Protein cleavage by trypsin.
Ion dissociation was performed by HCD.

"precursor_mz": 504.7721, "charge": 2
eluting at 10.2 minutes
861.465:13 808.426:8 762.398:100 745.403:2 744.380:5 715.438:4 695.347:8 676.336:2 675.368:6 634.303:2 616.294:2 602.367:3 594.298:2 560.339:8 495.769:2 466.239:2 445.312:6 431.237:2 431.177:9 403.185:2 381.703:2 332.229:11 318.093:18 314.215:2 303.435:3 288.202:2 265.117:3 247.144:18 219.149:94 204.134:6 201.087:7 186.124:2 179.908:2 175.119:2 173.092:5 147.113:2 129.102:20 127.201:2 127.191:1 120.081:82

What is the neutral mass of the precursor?
From (m/z − 1.00728) × 2 we get 1007.530 Da.

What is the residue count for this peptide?
Its length is 9 residues.

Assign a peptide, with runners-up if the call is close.
  FVSDDLKGK [0.99]

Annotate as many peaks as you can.
Imm-F = 120.081, y1-H2O = 129.102, y1 = 147.113, y2-H2O = 186.124, y2 = 204.134, a2 = 219.149, b2 = 247.144, internal SDD = 318.093, y3 = 332.229, y7++ = 381.703, internal SDDL = 431.177, y8++ = 431.237, y4 = 445.312, parent-H2O++ = 495.769, y5 = 560.339, y6 = 675.368, y7-H2O = 744.380, y7 = 762.398, y8 = 861.465

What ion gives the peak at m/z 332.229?
Assignment for m/z 332.229: y3, i.e. the last 3 residues (KGK), charge 1+.

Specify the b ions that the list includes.
b2.

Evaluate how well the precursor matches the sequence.
The mass error is +0.9 ppm, as the calculated m/z is 504.7717.